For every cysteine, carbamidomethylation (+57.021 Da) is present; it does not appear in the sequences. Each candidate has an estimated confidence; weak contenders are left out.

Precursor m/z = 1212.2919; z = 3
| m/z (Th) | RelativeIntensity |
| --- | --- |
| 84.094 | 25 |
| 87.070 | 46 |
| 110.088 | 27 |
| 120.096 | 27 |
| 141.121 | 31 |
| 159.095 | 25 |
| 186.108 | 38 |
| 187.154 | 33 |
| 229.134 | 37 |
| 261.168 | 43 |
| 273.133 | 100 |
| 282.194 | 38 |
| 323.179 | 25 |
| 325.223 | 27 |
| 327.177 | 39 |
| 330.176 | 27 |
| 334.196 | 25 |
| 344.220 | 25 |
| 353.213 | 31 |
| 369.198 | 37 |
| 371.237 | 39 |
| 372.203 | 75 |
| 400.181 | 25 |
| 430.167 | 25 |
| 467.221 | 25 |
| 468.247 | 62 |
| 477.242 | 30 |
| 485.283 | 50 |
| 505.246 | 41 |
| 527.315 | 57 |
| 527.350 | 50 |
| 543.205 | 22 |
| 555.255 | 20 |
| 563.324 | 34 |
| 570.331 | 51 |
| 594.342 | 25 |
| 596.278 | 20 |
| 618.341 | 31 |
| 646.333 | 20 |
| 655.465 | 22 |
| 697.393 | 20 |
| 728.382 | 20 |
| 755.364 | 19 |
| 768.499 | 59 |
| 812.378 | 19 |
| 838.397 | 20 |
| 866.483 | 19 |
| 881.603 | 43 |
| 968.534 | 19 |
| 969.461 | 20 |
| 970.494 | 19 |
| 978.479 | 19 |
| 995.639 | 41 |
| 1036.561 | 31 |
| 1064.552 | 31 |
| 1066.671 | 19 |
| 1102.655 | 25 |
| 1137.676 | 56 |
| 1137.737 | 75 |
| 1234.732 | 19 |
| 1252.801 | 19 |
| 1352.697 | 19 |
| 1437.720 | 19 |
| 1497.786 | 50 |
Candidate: SANVILFIDEIHTIVGAGASEGGMDAANILKPALAR
Certainty: 90%
Theoretical neutral mass: 3633.9189 Da
Mass error: -17.9 ppm
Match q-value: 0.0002
Protein match: Chaperone protein ClpB (clpB, P71404)
Location: 267-302
Observed mass: 3633.854 Da
Annotated peaks: {"y2-NH3": 229.13, "internal PALA": 353.21, "b5-NH3": 468.25, "b5": 485.28, "y5": 527.32, "y12-NH3²⁺": 618.34, "b7-NH3": 728.38, "y7": 768.50, "y8": 881.60, "y9": 995.64, "y10": 1066.67, "y11": 1137.74, "y12-H2O": 1234.73, "b12": 1352.70, "y15": 1497.79}

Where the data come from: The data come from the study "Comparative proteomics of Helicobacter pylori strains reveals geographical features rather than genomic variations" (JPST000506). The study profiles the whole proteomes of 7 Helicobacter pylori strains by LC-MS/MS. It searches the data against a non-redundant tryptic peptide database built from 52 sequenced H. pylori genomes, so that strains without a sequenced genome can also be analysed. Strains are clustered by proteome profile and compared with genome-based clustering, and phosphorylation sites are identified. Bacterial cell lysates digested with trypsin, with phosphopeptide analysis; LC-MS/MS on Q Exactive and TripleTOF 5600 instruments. Sample conditions: organism: Helicobacter pylori. For digestion, trypsin was used.